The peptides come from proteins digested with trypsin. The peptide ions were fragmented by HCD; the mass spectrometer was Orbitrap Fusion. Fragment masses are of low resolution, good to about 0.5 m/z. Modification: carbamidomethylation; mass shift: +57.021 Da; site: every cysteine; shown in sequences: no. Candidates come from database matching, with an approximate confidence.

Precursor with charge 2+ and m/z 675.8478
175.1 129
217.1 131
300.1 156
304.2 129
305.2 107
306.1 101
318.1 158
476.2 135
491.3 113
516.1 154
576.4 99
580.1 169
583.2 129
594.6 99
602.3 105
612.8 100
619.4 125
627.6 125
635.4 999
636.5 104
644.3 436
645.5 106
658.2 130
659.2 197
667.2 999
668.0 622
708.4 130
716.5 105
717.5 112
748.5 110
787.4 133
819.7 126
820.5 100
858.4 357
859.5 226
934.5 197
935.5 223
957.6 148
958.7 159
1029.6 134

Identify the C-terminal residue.
R = arginine.

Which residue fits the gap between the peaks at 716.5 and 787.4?
gap=70.9; residue=alanine (A); residue mass=71.0

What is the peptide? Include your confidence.
QGHAVAAAAAEAGAR (confident)

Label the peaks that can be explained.
y1 +R at 175.1, y8 at 716.5, y9 +A at 787.4, y10 +A at 858.4, y11 +V at 957.6, b7 at 635.4, b5-NH3 at 476.2, p-H2O²⁺ at 667.2, b7+i at 636.5, y10+i at 859.5

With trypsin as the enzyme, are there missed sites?
The peptide contains none.

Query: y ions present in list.
y1, y8, y9, y10 and y11.

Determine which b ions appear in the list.
b7.